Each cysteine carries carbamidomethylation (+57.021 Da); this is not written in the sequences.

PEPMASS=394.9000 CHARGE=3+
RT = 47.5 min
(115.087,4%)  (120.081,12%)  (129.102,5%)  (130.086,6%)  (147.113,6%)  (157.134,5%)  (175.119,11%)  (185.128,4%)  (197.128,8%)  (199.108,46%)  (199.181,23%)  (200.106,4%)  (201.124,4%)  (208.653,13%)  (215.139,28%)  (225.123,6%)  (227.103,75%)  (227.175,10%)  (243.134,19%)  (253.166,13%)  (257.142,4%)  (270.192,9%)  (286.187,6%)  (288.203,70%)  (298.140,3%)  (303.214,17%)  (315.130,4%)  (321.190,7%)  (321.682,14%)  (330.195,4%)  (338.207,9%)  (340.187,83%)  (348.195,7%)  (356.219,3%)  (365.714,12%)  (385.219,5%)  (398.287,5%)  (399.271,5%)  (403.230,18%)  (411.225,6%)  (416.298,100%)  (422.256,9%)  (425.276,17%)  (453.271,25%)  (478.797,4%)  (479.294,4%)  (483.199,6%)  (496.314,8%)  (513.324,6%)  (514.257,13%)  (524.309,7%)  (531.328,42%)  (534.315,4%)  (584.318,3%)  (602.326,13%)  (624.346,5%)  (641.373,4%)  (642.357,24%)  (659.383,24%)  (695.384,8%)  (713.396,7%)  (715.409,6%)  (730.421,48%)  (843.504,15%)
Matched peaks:
| m/z | ion |
|---|---|
| 147.11 | y1+ |
| 303.21 | y2+ |
| 416.30 | y3+ |
| 208.65 | y3++ |
| 531.33 | y4+ |
| 659.38 | y5+ |
| 330.20 | y5++ |
| 730.42 | y6+ |
| 365.71 | y6++ |
| 843.50 | y7+ |
| 422.26 | y7++ |
| 478.80 | y8++ |
| 227.10 | b2+ |
| 340.19 | b3+ |
| 453.27 | b4+ |
| 524.31 | b5+ |
| 129.10 | y1-H2O+ |
| 130.09 | y1-NH3+ |
| 286.19 | y2-NH3+ |
| 398.29 | y3-H2O+ |
| 399.27 | y3-NH3+ |
| 641.37 | y5-H2O+ |
| 642.36 | y5-NH3+ |
| 321.19 | y5-H2O++ |
| 321.68 | y5-NH3++ |
| 713.40 | y6-NH3+ |
| 534.32 | y9-H2O++ |
| 199.11 | a2+ |
| 425.28 | a4+ |
| 496.31 | a5+ |
| 157.13 | internal LA-CO |
| 185.13 | internal LA |
| 199.18 | internal LL-CO |
| 215.14 | internal EL-CO |
| 225.12 | internal EL-H2O |
| 227.18 | internal LL |
| 243.13 | internal EL |
| 270.19 | internal IR |
| 315.13 | internal AQD |
| 338.21 | internal ELL-H2O |
| 356.22 | internal ELL |
| 385.22 | internal DIR |
| 479.29 | y8++ M+1 |
Leading candidate: PELLAQDIRK [0.99]
Mods: none
Mass error: +1.1 ppm
Cleavages seen: 8 of 9
Organism: Homo sapiens
Observed mass: 1181.678 Da
Order not fixed by the main ion series: P1-E2

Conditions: Sampled organism(s): Homo sapiens. Fragment ions were generated by HCD.